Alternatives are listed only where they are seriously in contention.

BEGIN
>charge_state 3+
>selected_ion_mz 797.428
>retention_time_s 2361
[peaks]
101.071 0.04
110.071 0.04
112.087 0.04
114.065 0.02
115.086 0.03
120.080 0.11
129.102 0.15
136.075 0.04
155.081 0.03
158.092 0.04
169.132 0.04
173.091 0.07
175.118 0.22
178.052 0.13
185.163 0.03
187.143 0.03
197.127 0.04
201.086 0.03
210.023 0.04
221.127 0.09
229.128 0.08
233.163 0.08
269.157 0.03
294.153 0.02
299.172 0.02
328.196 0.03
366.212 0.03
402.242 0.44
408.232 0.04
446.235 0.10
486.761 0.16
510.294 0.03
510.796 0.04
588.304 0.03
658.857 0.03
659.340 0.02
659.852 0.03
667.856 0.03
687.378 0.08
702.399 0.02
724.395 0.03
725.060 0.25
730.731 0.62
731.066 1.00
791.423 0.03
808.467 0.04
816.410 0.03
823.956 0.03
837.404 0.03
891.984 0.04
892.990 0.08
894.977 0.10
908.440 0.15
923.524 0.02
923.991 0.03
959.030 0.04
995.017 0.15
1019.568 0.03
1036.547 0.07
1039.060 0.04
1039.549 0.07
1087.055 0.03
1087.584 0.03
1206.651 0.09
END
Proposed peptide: AEPPGRPVIVVSTDREVADGVAR (fairly high, 90%)
PTMs: none
Explained intensity: 57%
Bond coverage: 8 of 22
Protein: RNA-binding protein (SCO2137, Q9X7Z6)
Location: 409-431
Protein's organism: Streptomyces coelicolor
Precursor neutral mass: 2389.262 Da
Order taken from the database: A1-E2, P3-R6, P7-D14, A18-D19, G20-A22
Interpreted peaks: 112.087 -> Imm-R-NH3 | 158.092 -> y1-NH3 | 173.091 -> a2 | 175.118 -> y1 | 201.086 -> b2 | 229.128 -> y2-NH3 | 328.196 -> y3-NH3 | 402.242 -> y4 | 408.232 -> int PPGR | 486.761 -> y9²⁺ | 588.304 -> y6 | 687.378 -> y7 | 730.731 -> y21³⁺ | 731.066 -> y21³⁺ iso1 | 791.423 -> precursor-H2O³⁺ | 816.410 -> y8 | 891.984 -> y17²⁺ | 892.990 -> b17-H2O²⁺ | 995.017 -> b19²⁺

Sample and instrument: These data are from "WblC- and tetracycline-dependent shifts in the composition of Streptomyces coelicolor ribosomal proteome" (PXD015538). Origin (species): Streptomyces coelicolor A3(2). Protease used: trypsin. Measured on Q Exactive (HCD).